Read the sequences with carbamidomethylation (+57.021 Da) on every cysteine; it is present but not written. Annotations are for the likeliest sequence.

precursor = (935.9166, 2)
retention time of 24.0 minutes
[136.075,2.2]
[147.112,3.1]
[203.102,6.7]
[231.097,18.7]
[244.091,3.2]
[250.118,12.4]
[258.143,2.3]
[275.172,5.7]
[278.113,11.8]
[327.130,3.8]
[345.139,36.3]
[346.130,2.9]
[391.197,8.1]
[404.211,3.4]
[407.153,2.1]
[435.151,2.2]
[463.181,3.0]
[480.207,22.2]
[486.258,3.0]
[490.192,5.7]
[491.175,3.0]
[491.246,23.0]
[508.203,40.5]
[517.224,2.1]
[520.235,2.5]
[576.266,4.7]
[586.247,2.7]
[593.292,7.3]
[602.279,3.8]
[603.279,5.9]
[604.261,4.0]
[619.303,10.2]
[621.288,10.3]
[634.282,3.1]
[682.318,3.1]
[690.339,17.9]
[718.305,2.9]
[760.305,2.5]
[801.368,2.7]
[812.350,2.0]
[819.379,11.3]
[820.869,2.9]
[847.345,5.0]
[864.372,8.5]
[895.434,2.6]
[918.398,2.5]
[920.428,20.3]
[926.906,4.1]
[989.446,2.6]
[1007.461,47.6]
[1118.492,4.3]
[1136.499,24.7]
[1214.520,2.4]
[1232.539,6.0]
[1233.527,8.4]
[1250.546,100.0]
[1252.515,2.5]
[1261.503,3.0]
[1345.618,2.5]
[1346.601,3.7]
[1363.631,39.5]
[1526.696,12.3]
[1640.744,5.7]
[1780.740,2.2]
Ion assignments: 1250.55 y11, 1007.46 y9, 508.20 b4, 1363.63 y12, 345.14 b3, 1136.50 y10, 491.25 y4, 480.21 a4, 920.43 y8, 231.10 b2, 690.34 y6, 250.12 internal NY-CO, 1526.70 y13, 278.11 internal NY, 819.38 y7, 621.29 b5, 619.30 y5, 864.37 b7, 1233.53 y11-NH3, 391.20 internal NYI, 593.29 a5, 203.10 a2, 1232.54 y11-H2O, 603.28 b5-H2O, 1640.74 y14, 275.17 y2, 490.19 b4-H2O, 847.35 b7-NH3, 1118.49 y10-H2O, 926.91 precursor-H2O++, 604.26 b5-NH3, 602.28 y5-NH3, 327.13 b3-H2O, 1346.60 y12-NH3, 404.21 y3, 244.09 internal EN, 682.32 y12++, 147.11 y1, 491.18 b4-NH3, 718.31 b6-NH3, 820.87 y14++, 801.37 y7-H2O, 989.45 y9-H2O, 1345.62 y12-H2O, 520.24 internal ENYI, 1252.52 b11, 258.14 y2-NH3, 136.08 Y immonium, 407.15 internal ENY, 812.35 y14-NH3++
Peptide: TENYINESTEAQSEQK
Match probability: 0.99
Formula: C76H119N21O34
Theoretical neutral mass: 1869.8228 Da
Mass error: -2.2 ppm

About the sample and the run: The sample: run type: standard. Fragmentation technique: HCD. Material: synthetic peptides.